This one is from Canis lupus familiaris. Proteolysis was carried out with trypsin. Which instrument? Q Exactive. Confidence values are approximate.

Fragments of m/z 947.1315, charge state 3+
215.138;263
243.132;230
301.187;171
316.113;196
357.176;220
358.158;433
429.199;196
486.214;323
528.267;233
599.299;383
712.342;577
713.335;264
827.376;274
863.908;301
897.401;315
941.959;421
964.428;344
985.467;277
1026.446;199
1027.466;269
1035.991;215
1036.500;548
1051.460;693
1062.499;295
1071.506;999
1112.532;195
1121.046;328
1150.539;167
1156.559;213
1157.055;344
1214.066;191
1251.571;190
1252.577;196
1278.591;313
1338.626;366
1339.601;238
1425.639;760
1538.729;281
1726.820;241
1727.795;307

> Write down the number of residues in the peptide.
It has 28 residues.

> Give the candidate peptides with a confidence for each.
{"AVIEDAVATSGVSTLSSTVSHDSQNAHR": 0.99}

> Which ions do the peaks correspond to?
m/z 712.342: y6
m/z 827.376: y7
m/z 964.428: y8
m/z 1051.460: y9
m/z 1150.539: y10
m/z 1251.571: y11
m/z 1338.626: y12
m/z 1425.639: y13
m/z 713.335: y13^2+
m/z 1538.729: y14
m/z 1726.820: y16
m/z 863.908: y16^2+
m/z 941.959: y18^2+
m/z 985.467: y19^2+
m/z 1035.991: y20^2+
m/z 1071.506: y21^2+
m/z 1121.046: y22^2+
m/z 1156.559: y23^2+
m/z 1214.066: y24^2+
m/z 1278.591: y25^2+
m/z 528.267: b5
m/z 599.299: b6
m/z 1027.466: y20-17^2+
m/z 1062.499: y21-18^2+
m/z 1112.532: y22-17^2+
m/z 215.138: internal TL
m/z 243.132: internal IE
m/z 316.113: internal EDA
m/z 357.176: internal DAVA
m/z 358.158: internal IED
m/z 429.199: internal IEDA
m/z 1157.055: y23^2+ 13C
m/z 1252.577: y11 13C